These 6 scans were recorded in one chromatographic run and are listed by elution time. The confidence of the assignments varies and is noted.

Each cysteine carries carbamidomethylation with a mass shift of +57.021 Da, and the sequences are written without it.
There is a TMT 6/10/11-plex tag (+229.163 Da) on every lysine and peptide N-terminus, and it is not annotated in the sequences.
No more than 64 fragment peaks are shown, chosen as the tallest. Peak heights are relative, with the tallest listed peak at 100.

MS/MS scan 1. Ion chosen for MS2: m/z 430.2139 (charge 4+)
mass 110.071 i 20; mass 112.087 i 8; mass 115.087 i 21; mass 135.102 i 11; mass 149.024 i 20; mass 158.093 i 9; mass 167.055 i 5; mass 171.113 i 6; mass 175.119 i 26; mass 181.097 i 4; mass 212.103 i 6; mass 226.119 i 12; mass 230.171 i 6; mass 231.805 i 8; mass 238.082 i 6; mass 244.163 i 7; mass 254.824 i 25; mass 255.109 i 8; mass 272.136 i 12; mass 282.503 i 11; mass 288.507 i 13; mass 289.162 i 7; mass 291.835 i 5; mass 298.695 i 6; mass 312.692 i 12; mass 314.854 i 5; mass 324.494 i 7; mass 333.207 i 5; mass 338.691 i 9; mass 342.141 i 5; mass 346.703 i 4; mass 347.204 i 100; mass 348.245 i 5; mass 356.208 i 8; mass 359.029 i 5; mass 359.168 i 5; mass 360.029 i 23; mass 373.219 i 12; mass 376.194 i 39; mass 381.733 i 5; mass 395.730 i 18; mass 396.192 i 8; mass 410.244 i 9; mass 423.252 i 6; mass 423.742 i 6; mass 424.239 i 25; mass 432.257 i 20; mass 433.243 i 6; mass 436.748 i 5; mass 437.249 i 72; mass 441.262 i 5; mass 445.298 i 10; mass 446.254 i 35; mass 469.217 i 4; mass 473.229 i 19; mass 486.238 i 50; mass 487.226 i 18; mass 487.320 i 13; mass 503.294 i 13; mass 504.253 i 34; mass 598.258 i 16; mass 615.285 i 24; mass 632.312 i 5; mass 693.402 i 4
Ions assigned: 110.07 = imm. H, 112.09 = imm. R-NH3, 158.09 = y1-NH3+, 175.12 = y1+, 226.12 = internal PQ, 230.17 = cleaved tag, 244.16 = b2++, 272.14 = y2-NH3+, 289.16 = y2+, 312.69 = b3++, 347.20 = b4-H3PO4++, 359.17 = y3-NH3+, 376.19 = y3+, 395.73 = b5-H3PO4++, 396.19 = b4++, 446.25 = b6-H3PO4++, 486.24 = y4-H2O+, 487.23 = y4-NH3+, 487.32 = b2+, 504.25 = y4+, 615.29 = y5-NH3+, 632.31 = y5+, 693.40 = b4-H3PO4+
Ranked matches:
1) TRHS[Phospho]PTPQQSNR (0.98)
Precursor error: +0.3 ppm
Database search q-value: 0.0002
Measured neutral mass: 1716.826 Da
Order taken from the database: T1-R2, P5-P7

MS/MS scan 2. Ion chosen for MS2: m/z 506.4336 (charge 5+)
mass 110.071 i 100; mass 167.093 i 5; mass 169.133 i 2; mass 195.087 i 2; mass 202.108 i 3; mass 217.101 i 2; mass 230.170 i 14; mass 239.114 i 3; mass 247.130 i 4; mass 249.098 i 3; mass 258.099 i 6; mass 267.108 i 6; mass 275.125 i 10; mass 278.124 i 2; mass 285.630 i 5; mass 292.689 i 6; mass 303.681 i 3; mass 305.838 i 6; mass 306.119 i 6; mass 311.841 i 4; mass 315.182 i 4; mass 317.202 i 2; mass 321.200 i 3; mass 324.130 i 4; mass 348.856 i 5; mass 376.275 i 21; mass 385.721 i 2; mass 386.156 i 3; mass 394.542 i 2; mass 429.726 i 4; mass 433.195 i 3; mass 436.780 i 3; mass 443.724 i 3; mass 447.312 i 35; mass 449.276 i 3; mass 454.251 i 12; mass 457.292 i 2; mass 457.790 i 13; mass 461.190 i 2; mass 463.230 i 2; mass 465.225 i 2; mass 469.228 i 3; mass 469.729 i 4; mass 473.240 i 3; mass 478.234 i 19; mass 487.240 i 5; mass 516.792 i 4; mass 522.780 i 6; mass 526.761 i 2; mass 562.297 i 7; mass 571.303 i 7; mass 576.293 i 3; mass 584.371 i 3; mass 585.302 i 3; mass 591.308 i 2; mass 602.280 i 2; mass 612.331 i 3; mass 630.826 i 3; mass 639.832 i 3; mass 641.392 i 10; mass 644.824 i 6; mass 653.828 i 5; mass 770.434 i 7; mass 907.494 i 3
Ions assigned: 110.07 = imm. H, 167.09 = internal GH-CO, 195.09 = internal GH, 230.17 = cleaved tag, 239.11 = internal HE-CO, 247.13 = internal HH-CO, 249.10 = internal HE-H2O, 267.11 = internal HE, 275.13 = internal HH, 292.69 = y3++, 306.12 = internal HEG-H2O, 315.18 = b4-H3PO4++, 317.20 = b1+, 321.20 = y4++, 324.13 = internal HEG, 348.86 = y7+++, 376.28 = y1+, 385.72 = y5++, 394.54 = y8+++, 443.72 = b6-H3PO4++, 447.31 = y2+, 454.25 = y6++, 461.19 = internal HHEG, 522.78 = y7++, 584.37 = y3+, 591.31 = y8++, 641.39 = y4+, 770.43 = y5+, 907.49 = y6+
Ranked matches:
1) SS[Phospho]SRPCS[Phospho]PVHHHEGHAK (0.50)
2) SSS[Phospho]RPCS[Phospho]PVHHHEGHAK (0.45)
Measured neutral mass: 2527.132 Da

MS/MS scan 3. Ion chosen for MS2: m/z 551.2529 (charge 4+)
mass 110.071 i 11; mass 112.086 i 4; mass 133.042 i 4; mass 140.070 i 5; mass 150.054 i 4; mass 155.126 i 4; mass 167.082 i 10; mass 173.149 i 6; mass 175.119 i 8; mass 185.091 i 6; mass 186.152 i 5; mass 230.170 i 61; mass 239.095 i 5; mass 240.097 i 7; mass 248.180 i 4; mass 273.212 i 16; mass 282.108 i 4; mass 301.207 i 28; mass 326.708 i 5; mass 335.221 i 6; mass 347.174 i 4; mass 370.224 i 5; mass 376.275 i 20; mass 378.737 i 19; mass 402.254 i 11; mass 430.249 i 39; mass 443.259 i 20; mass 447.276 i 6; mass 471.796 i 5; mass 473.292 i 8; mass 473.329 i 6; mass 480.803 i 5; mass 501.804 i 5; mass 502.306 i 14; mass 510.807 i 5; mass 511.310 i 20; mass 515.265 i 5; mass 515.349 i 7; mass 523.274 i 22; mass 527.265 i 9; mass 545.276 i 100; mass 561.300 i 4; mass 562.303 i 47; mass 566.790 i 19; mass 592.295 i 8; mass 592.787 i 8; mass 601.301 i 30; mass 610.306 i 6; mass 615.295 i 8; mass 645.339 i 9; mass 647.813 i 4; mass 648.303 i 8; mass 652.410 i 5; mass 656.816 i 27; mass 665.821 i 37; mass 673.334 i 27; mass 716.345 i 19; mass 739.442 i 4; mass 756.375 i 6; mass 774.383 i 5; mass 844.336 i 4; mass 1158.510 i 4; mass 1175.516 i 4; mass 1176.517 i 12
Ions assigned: 110.07 = imm. H, 112.09 = imm. R-NH3, 133.04 = imm. C(cam), 230.17 = cleaved tag, 273.21 = a1+, 301.21 = b1+, 326.71 = y3-NH3++, 335.22 = y3++, 370.22 = y4-NH3++, 376.28 = y1+, 378.74 = y4++, 402.25 = a2+, 430.25 = b2+, 443.26 = y5++, 515.35 = y2-NH3+, 523.27 = y6++, 527.27 = b3-H2O+, 545.28 = b3+, 566.79 = y7++, 601.30 = y8-H3PO4++, 645.34 = a4+, 652.41 = y3-NH3+, 665.82 = y9-H3PO4++, 673.33 = b4+, 716.35 = y10-H3PO4++, 739.44 = y4-NH3+, 756.38 = b5-H2O+, 774.38 = b5+
Ranked matches:
1) AEDQTES[Phospho]SCESHRK (0.90)
2) AEDQTESS[Phospho]CESHRK (0.05)
Precursor error: -0.0 ppm
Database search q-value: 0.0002
Measured neutral mass: 2200.982 Da
Order taken from the database: E6-S7, H12-R13

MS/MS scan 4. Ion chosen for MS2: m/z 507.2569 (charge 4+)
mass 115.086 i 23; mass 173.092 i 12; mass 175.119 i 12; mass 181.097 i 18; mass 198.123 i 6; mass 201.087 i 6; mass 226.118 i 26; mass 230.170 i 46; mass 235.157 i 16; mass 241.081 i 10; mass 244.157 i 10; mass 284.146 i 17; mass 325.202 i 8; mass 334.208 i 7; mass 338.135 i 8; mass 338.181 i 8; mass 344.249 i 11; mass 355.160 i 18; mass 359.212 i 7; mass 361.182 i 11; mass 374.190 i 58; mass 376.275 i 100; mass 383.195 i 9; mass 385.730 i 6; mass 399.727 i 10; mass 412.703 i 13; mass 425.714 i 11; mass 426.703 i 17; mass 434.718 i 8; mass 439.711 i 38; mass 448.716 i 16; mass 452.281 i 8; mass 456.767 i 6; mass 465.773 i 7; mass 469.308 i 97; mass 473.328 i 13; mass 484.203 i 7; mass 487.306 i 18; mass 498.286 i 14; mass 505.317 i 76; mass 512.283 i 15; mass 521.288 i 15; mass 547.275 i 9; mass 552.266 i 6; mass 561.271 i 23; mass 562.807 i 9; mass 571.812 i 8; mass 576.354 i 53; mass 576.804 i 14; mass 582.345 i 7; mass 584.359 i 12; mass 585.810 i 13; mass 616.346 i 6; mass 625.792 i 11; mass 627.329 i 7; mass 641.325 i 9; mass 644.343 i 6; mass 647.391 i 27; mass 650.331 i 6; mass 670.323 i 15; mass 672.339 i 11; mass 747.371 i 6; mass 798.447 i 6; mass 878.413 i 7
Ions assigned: 173.09 = internal EA-CO, 198.12 = internal PQ-CO, 201.09 = internal EA, 226.12 = internal PQ, 230.17 = cleaved tag, 235.16 = b2-H3PO4++, 244.16 = y2-H2O++, 284.15 = b2++, 334.21 = b4-H3PO4++, 355.16 = internal PQE, 374.19 = b4-H2O++, 376.28 = y1+, 383.20 = b4++, 399.73 = b5-H3PO4++, 439.71 = b5-H2O++, 448.72 = b5++, 469.31 = b2-H3PO4+, 484.20 = internal PQEE, 487.31 = y2-H2O+, 505.32 = y2+, 512.28 = b7-H3PO4++, 552.27 = b7-H2O++, 561.27 = b7++, 576.35 = y3+, 576.80 = b8-H3PO4++, 625.79 = b8++, 641.33 = b9-H3PO4++, 647.39 = y4+, 747.37 = b4-H2O+, 798.45 = b5-H3PO4+, 878.41 = b5-H2O+
Ranked matches:
1) RT[Phospho]PTMPQEEAAEK (0.99)
Precursor error: -1.1 ppm
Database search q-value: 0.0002
Measured neutral mass: 2024.998 Da
Order taken from the database: R1-T2, P3-T4, P6-Q7

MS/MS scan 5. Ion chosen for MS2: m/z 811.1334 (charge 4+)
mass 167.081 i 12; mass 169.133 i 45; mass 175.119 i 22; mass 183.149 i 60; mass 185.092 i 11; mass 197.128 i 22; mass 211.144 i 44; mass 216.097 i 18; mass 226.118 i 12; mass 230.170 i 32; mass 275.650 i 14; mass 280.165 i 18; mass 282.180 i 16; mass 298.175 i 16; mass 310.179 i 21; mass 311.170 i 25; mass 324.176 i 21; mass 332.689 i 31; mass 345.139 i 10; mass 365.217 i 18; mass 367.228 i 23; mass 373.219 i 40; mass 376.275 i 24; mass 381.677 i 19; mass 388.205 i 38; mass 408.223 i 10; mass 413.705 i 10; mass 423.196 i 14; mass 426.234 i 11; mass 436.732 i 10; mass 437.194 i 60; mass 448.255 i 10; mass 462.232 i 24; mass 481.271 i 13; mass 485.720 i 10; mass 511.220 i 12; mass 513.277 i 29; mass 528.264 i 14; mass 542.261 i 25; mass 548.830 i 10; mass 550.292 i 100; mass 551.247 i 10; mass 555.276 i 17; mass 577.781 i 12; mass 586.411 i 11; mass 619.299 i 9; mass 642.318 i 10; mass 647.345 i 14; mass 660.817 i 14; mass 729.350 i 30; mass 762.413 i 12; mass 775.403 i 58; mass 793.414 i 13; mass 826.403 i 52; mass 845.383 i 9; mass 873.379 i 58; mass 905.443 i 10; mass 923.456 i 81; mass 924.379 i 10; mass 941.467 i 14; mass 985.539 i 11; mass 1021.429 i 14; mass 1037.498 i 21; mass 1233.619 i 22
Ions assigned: 167.08 = internal PS-H2O, 169.13 = internal PV-CO, 175.12 = y1+, 183.15 = internal PL-CO, 185.09 = internal PS, 197.13 = internal PV, 211.14 = internal PL, 216.10 = internal SQ, 226.12 = internal PQ, 230.17 = cleaved tag, 275.65 = b4-H3PO4++, 280.17 = internal PLS-H2O, 282.18 = internal PLA, 298.18 = internal PLS, 311.17 = internal PVN, 324.18 = b5-H3PO4++, 345.14 = internal SQE, 367.23 = b1+, 373.22 = y3+, 388.21 = b6-H3PO4++, 408.22 = internal PVNP, 413.71 = y8-H3PO4++, 426.23 = internal PLSQ, 436.73 = b7-H3PO4++, 437.19 = b6++, 462.23 = y9-H3PO4++, 481.27 = b3+, 485.72 = b7++, 511.22 = y9++, 513.28 = y5-H3PO4+, 542.26 = b8++, 550.29 = b4-H3PO4+, 555.28 = internal PLSQE, 577.78 = b9++, 619.30 = b10-H2O++, 642.32 = y6-H3PO4+, 647.35 = b5-H3PO4+, 729.35 = y7-H3PO4+, 775.40 = b6-H3PO4+, 826.40 = y8-H3PO4+, 845.38 = a6+, 873.38 = b6+, 923.46 = y9-H3PO4+, 924.38 = y8+, 985.54 = b8-H3PO4+, 1021.43 = y9+, 1037.50 = y10-H3PO4+, 1233.62 = y12-H3PO4+
Ranked matches:
1) HGGS[Phospho]PQPLATTPLSQEPVNPPSEAS[Phospho]PTR (0.98)
Precursor error: -0.4 ppm
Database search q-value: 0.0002
Measured neutral mass: 3240.504 Da
Order taken from the database: S4-Q6, T10-N19, P21-S25, P26-T27

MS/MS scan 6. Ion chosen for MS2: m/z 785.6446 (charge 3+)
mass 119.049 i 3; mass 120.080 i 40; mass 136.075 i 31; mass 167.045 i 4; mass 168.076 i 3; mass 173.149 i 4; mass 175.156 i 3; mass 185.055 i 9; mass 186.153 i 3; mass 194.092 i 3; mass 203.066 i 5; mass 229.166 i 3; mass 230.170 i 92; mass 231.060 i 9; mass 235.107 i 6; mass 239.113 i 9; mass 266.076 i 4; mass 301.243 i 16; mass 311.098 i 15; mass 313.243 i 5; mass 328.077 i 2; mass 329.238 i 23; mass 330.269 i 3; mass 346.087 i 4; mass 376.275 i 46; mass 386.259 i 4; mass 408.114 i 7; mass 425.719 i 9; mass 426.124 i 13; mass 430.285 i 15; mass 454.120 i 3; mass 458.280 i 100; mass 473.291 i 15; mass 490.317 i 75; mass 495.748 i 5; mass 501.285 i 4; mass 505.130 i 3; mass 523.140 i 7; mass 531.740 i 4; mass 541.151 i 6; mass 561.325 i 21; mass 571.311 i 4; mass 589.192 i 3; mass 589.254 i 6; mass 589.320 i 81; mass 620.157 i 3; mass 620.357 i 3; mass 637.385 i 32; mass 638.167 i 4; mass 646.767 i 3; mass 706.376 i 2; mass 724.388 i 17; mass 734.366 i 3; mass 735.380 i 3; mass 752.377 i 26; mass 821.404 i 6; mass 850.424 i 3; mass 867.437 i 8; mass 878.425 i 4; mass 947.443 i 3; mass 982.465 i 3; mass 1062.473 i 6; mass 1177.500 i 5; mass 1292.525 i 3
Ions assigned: 120.08 = imm. F, 136.08 = imm. Y, 203.07 = internal DD-CO, 230.17 = cleaved tag, 231.06 = internal DD, 301.24 = a1+, 329.24 = b1+, 346.09 = internal DDD, 376.28 = y1+, 430.29 = a2+, 458.28 = b2+, 473.29 = y2-NH3+, 490.32 = y2+, 561.33 = a3+, 571.31 = b3-H2O+, 589.32 = b3+, 620.36 = y3-NH3+, 637.39 = y3+, 724.39 = a4+, 734.37 = b4-H2O+, 735.38 = y4-NH3+, 752.38 = b4+, 821.40 = b5-H3PO4+, 867.44 = y5+, 878.43 = b6-H3PO4+, 982.47 = y6+
Ranked matches:
1) VEMYS[Phospho]GS[Phospho]DDDDDFNK (0.99)
Precursor error: +0.6 ppm
Measured neutral mass: 2353.912 Da
Order taken from the database: S5-D9

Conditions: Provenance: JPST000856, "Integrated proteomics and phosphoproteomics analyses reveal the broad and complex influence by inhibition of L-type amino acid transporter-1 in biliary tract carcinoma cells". Species of origin: Homo sapiens. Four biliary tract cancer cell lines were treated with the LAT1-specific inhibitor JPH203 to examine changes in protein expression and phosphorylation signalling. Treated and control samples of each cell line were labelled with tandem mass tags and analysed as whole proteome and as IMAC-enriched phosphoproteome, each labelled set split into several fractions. Digest: trypsin. Source instrument: Q Exactive.